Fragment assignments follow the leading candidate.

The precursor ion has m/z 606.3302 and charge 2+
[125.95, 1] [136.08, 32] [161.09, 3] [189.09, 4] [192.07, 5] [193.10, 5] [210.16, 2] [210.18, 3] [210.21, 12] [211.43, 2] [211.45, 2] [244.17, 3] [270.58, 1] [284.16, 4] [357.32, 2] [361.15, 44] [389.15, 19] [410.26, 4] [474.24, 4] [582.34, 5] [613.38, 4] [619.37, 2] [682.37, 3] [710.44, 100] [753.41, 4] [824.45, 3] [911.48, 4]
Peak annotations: Y immonium = 136.08, y3-NH3 = 284.16, a4 = 361.15, b4 = 389.15, y6 = 613.38, y7 = 710.44, b9 = 911.48
Interpretation: [-17.0265]-QGGYIPGVRPGK
P(correct): 0.90
Calculated mass: 1210.6459 Da
Explained intensity: 75%
Cleavages seen: 4 of 11
Source protein: Protein translocase subunit SecY (secY, P16336)
Organism: Bacillus subtilis
Neutral mass: 1210.646 Da
Residues the ladder does not order: Q1-Y4, G7-R9, P10-K12

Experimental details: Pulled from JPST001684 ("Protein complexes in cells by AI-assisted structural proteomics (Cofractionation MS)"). Source organism: Bacillus subtilis subsp. subtilis str. 168. Experimental condition: strain: 168. Proteolysis: trypsin. Measured on Q Exactive.